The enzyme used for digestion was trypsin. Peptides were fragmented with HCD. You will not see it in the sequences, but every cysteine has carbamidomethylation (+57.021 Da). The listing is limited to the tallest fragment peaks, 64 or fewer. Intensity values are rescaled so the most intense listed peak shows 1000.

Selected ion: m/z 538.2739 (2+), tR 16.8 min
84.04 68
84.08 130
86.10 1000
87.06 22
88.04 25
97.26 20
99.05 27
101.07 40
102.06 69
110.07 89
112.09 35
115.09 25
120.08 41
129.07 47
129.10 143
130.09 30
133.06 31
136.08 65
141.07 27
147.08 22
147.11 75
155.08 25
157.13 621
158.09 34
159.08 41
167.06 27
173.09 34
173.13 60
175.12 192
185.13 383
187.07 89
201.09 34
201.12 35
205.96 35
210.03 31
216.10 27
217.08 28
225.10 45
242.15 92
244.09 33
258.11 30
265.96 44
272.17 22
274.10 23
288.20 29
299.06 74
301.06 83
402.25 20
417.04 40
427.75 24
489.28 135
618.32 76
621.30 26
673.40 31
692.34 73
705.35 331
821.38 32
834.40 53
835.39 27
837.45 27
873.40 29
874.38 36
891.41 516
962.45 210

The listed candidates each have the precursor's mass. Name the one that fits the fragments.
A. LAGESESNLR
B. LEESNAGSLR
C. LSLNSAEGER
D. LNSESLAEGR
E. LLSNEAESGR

A (LAGESESNLR). Matching the b and y ions to the spectrum gives 11 for A, 3 for B, 3 for C, 2 for D and 2 for E.

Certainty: 99%
Fragment assignments: 86.10 -> imm. L/I, 157.13 -> a2, 891.41 -> y8, 185.13 -> b2, 705.35 -> y6, 962.45 -> y9, 175.12 -> y1, 489.28 -> y4, 242.15 -> b3, 187.07 -> int GE, 618.32 -> y5, 102.06 -> imm. E, 84.04 -> imm. E-H2O, 834.40 -> y7, 129.07 -> int AG, 159.08 -> int GE-CO, 101.07 -> int AG-CO, 112.09 -> imm. R-NH3, 158.09 -> y1-NH3, 258.11 -> int AGE, 288.20 -> y2, 873.40 -> y8-H2O, 217.08 -> int ES, 274.10 -> int GES, 87.06 -> imm. N, 402.25 -> y3